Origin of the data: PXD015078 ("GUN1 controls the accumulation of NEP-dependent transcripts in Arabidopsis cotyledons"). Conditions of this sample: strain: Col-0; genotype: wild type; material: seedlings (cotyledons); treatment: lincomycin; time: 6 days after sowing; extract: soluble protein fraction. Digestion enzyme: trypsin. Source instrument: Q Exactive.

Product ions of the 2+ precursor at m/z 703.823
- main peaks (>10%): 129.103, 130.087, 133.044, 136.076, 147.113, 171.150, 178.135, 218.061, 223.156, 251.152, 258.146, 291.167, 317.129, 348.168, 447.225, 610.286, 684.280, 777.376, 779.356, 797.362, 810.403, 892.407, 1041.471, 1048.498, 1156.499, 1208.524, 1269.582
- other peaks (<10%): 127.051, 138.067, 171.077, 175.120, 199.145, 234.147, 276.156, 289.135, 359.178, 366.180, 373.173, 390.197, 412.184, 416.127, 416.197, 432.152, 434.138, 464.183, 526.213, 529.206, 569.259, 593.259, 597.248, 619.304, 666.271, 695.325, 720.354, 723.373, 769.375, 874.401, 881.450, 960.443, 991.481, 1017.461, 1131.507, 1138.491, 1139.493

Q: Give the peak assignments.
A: 147.113 y1, 276.156 y2, 390.197 y3, 447.225 y4, 610.286 y5, 723.373 y6, 810.403 y7, 881.450 y8, 1041.471 y9, 1156.499 y10, 1269.582 y11, 251.152 b2, 366.180 b3, 526.213 b4, 597.248 b5, 684.280 b6, 797.362 b7, 960.443 b8, 1017.461 b9, 1131.507 b10, 129.103 y1-H2O, 130.087 y1-NH3, 258.146 y2-H2O, 373.173 y3-NH3, 593.259 y5-NH3, 1138.491 y10-H2O, 348.168 b3-H2O, 666.271 b6-H2O, 779.356 b7-H2O, 223.156 a2, 769.375 a7, 434.138 int(DC[+57.0215]AS), 464.183 int(YGNE), 133.044 immonium C(cam), 136.076 immonium Y, 1139.493 y10-H2O 13C

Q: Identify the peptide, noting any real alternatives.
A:
1) HIDC[+57.0215]ASIYGNEK | high, 99%

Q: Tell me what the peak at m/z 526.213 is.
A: At m/z 526.213 the ion is b4, which denotes the first 4 residues (HIDC), charge 1+.

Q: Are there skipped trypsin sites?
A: Count: 0.

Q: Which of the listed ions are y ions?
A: y1, y2, y3, y4, y5, y6, y7, y8, y9, y10 and y11.

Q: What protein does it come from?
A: Aldo-keto reductase family 4 member C8 (AKR4C8, O80944), residues 41 to 52 (shared; other genes: 1).